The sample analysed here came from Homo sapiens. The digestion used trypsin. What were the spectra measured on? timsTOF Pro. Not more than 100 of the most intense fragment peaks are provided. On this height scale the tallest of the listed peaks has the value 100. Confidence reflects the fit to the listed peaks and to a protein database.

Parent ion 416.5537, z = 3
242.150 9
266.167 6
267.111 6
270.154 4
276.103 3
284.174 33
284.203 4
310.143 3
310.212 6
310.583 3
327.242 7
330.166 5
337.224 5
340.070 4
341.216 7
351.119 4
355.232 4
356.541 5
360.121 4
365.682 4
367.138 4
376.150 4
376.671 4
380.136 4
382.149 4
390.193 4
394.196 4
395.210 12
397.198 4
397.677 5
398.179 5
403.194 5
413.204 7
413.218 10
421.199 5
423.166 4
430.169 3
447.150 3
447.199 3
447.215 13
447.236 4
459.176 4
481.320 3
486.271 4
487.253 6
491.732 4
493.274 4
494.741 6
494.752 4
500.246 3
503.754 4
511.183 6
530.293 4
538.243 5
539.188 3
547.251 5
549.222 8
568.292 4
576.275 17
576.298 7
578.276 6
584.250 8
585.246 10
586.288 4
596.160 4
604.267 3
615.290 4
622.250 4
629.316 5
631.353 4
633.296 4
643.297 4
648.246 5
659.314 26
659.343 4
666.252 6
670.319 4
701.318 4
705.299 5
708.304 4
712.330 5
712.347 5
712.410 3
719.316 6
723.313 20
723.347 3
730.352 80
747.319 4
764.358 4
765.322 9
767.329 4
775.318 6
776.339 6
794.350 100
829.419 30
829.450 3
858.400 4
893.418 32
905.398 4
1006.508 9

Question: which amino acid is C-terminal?
Lysine (K)

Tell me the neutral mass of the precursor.
1246.639 Da, from (m/z − 1.00728) × 3.

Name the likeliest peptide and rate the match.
{"LGALVAM(ox)YEHK": "very strong, 99%"}

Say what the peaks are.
[(242.150, "b3"), (284.174, "y2"), (337.224, "b4-H2O"), (341.216, "int(GALV)"), (355.232, "b4"), (365.682, "y6-CH4SO^2"), (395.210, "y3-H2O"), (397.677, "y6^2"), (413.218, "y3"), (430.169, "int(YEH)"), (447.215, "y7^2"), (494.752, "y8-H2O^2"), (503.754, "y8^2"), (511.183, "int(AM(ox)YE)"), (576.275, "y4"), (659.314, "y5-CH4SO"), (705.299, "y5-H2O"), (723.313, "y5"), (730.352, "y6-CH4SO"), (776.339, "y6-H2O"), (794.350, "y6"), (829.419, "y7-CH4SO"), (893.418, "y7"), (1006.508, "y8")]